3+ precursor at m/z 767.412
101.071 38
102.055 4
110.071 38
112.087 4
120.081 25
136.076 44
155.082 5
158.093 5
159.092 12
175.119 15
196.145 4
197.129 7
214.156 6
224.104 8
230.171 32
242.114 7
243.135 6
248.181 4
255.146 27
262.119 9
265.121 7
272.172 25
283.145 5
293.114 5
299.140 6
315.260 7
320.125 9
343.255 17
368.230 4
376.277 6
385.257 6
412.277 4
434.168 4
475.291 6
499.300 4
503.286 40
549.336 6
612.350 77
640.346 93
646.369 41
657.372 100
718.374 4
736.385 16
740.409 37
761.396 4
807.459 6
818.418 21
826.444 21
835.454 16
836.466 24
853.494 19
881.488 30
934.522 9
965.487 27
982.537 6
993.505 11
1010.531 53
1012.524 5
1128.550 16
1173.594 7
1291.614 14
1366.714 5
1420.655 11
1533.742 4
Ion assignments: 175.119 = y1, 826.444 = y7, 1012.524 = y8, 1366.714 = y12, 736.385 = b6, 835.454 = b7, 934.522 = b8, 158.093 = y1-NH3, 503.286 = b3-H2O, 718.374 = b6-H2O, 807.459 = a7, 101.071 = immonium Q, 102.055 = immonium E, 112.087 = immonium R-NH3, 136.076 = immonium Y, 159.092 = immonium W, 230.171 = tag ion
Rank 1: (+229.16)-YGAASGVVPGSLWPSPEQLR 0.90
PTMs: a TMT 6/10/11-plex tag on the N-terminus; Formula: C102[13C]4H163N26[15N]O30; Calculated mass: 2299.2164 Da; Intensity explained: 24%; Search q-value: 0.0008; Taxon: Homo sapiens

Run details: Taxonomy: Homo sapiens. Recorded for this sample: strain: iPSC line with NKX2-1 GFP and SFTPC tdTomato reporters; material: iPSC-derived alveolar epithelial type 2 cells; genotype: doxycycline-inducible KRAS G12D in AAVS1; extract: whole proteome; tmt mix: doxycycline vs vehicle. Digestion enzyme: trypsin. Instrument for these spectra: Q Exactive HF-X. Note that fragments of known charge are reported as if singly charged.